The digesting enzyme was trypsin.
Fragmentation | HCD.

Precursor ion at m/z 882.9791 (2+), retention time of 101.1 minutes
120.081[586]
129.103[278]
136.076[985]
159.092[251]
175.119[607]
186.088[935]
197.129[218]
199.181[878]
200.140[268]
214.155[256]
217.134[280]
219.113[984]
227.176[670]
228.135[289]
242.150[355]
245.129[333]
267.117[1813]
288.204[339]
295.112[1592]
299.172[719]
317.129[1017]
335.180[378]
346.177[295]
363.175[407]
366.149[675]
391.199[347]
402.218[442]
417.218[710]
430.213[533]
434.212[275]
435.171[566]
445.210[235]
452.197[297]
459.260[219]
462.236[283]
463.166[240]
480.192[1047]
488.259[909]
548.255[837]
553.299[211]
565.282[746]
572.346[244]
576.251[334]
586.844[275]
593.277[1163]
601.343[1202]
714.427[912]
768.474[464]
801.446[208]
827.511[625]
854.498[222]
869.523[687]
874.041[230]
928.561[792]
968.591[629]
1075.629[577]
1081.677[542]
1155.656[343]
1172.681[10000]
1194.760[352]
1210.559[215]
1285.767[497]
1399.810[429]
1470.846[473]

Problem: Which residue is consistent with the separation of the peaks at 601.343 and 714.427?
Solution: For a gap of 113.084, the match is leucine or isoleucine (L/I), with residue mass 113.084.

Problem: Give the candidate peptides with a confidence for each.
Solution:
* YMANLPFTLILANQR [0.99]

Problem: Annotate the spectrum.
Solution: y1 (175.119), y3 (417.218), y4 (488.259), y5 (601.343), y6 (714.427), y7 (827.511), y8 (928.561), y9 (1075.629), y10 (1172.681), y10++ (586.844), y11 (1285.767), y12 (1399.810), y13 (1470.846), y14++ (801.446), b2 (295.112), b3 (366.149), b4 (480.192), b5 (593.277), y10-NH3 (1155.656), b4-NH3 (463.166), b5-NH3 (576.251), a2 (267.117), a4 (452.197), a5 (565.282), int AN (186.088), int LI-CO (199.181), int NL-CO (200.140), int PF-CO (217.134), int LI (227.176), int NL (228.135), int PF (245.129), int ANL (299.172), int MAN (317.129), int PFT (346.177), int MANL (430.213), int LPFT (459.260), int PFTLI (572.346), F immonium (120.081), Y immonium (136.076)